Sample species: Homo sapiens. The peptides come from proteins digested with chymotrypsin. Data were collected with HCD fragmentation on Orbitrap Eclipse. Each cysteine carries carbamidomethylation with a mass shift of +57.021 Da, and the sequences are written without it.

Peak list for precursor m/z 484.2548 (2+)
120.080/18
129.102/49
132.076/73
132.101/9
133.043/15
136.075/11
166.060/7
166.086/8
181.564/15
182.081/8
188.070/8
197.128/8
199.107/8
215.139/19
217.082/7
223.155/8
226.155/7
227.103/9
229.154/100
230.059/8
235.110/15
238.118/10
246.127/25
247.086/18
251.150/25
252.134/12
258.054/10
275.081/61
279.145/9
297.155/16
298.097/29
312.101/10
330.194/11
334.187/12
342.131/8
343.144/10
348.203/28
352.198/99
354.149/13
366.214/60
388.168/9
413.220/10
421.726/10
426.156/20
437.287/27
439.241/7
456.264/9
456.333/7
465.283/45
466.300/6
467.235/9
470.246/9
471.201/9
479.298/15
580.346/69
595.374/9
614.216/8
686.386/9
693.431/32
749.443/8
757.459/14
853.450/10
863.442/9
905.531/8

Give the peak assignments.
m/z 132.10: y(1)
m/z 133.04: imm(C(cam))
m/z 229.15: y(2)
m/z 247.09: a(2)
m/z 258.05: b(2)-NH3
m/z 275.08: b(2)
m/z 334.19: internal TIH-H2O
m/z 348.20: y(3)-H2O
m/z 352.20: internal TIH
m/z 366.21: y(3)
m/z 388.17: b(3)
m/z 465.28: internal ITIH
m/z 471.20: b(4)-H2O
m/z 479.30: y(4)
m/z 580.35: y(5)
m/z 693.43: y(6)

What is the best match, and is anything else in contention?
#1 NCITIHPL [very high]

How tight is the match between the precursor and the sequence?
Since the calculated m/z is 484.2551, the error works out to -0.7 ppm.

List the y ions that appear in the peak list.
y1, y2, y3, y4, y5 and y6.

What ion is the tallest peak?
The signal at m/z 229.154 corresponds to y(2), namely the last 2 residues (PL), charge 1+.

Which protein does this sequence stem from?
Calcium channel flower homolog (CACFD1, Q9UGQ2), residues 49 to 56.